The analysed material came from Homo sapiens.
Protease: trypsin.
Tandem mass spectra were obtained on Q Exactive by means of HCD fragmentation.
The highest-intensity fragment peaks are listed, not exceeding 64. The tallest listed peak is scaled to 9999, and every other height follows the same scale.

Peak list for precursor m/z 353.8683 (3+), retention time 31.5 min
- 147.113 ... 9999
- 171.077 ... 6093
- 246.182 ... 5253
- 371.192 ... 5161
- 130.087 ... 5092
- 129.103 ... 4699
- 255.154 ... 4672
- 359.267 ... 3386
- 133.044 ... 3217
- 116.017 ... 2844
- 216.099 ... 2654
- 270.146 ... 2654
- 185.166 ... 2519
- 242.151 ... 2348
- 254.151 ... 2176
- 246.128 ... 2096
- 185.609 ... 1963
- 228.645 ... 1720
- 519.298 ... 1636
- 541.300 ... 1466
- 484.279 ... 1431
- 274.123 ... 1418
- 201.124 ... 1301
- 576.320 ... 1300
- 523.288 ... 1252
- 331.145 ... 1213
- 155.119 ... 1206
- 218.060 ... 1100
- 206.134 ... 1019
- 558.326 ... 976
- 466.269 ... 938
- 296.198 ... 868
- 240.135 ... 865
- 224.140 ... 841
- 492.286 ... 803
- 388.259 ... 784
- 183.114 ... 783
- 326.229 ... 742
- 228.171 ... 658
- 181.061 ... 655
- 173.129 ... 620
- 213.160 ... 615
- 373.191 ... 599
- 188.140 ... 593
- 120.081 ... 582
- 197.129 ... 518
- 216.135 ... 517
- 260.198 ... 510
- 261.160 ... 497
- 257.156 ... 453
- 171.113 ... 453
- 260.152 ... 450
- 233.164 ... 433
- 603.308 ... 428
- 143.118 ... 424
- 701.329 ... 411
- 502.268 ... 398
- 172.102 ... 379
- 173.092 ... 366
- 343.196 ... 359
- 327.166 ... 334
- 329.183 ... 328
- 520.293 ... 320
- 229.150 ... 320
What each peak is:
mz,ion
147.113,y1
260.198,y2
359.267,y3
519.298,y4
260.152,y4(2+)
576.320,y5
171.113,b1
242.151,b2
371.192,b3
484.279,b4
541.300,b5
701.329,b6
129.103,y1-18
130.087,y1-17
502.268,y4-17
224.140,b2-18
466.269,b4-18
523.288,b5-18
143.118,a1
343.196,a3
331.145,internal LGC(+57.02)
373.191,internal C(+57.02)VL
133.044,C(cam) immonium
Match: (+57.02)-LAELGC(+57.02)VLK (low, 45%); (+57.02)-LAELC(+57.02)GVLK (very low, 30%)
The order of two neighbouring residues is in doubt.